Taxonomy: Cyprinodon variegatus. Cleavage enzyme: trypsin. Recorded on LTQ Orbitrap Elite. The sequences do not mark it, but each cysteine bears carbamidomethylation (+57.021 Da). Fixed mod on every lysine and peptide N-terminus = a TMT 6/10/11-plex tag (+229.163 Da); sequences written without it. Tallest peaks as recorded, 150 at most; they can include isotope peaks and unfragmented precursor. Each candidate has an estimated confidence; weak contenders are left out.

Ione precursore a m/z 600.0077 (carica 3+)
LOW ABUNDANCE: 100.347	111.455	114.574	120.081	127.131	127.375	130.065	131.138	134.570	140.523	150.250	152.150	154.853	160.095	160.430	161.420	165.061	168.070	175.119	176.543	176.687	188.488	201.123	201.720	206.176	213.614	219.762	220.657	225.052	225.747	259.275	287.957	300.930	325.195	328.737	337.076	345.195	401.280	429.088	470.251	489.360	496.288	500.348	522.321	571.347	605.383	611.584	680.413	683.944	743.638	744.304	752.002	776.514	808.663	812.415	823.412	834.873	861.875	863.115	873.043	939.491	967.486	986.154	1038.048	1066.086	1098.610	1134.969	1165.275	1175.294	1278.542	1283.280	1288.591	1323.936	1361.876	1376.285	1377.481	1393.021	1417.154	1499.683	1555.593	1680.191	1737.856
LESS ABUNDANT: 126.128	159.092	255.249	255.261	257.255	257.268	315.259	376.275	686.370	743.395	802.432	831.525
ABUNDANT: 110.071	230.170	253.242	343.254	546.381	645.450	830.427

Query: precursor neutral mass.
Computed: 1797.001 Da. Method: (m/z − 1.00728) × 3.

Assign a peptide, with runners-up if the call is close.
- IPMDGSHWVGIK: 0.99

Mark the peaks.
110.071 H immonium
230.170 intact tag
546.381 y3
343.254 b1
830.427 b6
645.450 y4
159.092 W immonium
126.128 tag reporter
376.275 y1
686.370 b4
315.259 a1
802.432 a6
743.395 b5
831.525 y5
967.486 b7
131.138 tag reporter
571.347 b3
812.415 b6-H2O
127.131 tag reporter
939.491 a7
489.360 y2
160.095 W immonium 13C

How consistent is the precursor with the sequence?
The calculated m/z is 600.0077, so the error is 0.0 ppm.